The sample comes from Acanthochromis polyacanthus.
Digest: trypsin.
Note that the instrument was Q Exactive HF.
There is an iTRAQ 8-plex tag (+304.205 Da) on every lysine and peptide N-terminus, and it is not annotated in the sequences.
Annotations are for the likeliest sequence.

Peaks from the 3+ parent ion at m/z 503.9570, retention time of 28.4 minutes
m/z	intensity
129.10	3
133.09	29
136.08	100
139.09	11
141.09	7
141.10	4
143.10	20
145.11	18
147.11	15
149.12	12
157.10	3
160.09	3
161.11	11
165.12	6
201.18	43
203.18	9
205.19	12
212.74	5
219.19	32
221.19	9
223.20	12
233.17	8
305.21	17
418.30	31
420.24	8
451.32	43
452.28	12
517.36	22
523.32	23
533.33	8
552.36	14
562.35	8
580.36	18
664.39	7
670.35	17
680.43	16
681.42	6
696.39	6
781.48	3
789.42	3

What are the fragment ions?
451.32: y1, 523.32: b2, 580.36: y2, 670.35: b3, 305.21: cleaved tag, 452.28: b1, 562.35: y2-H2O

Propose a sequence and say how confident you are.
FAM(ox)FIEK (very high, 99%)